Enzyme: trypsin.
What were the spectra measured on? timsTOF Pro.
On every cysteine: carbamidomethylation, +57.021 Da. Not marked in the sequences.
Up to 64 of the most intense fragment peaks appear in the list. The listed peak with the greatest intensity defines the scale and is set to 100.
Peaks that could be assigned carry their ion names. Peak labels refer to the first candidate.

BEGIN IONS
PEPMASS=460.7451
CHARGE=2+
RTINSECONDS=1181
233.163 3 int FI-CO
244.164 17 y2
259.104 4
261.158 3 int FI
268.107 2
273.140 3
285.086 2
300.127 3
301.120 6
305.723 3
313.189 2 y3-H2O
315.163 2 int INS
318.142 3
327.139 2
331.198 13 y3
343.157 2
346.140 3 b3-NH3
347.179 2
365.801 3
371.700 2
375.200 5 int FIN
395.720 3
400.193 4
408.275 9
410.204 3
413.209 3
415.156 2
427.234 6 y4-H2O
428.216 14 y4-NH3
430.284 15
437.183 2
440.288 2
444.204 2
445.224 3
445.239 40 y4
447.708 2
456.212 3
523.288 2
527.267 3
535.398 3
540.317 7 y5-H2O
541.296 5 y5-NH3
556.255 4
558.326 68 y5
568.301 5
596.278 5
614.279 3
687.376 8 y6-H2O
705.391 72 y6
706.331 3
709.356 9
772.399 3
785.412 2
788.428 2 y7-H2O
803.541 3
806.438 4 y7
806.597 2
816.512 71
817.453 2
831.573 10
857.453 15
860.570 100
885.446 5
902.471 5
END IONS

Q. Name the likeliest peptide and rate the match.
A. NTFINSPK
Estimated confidence: 0.99
Other candidates: none close

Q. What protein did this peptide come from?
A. Methylenetetrahydrofolate--tRNA-(uracil-5-)-methyltransferase TrmFO (trmFO, Q9A566), residues 337 to 344.

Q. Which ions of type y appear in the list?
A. y2, y3, y4, y5, y6 and y7.

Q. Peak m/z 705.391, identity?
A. Peak m/z 705.391 -> y6: the last 6 residues (FINSPK), charge 1+.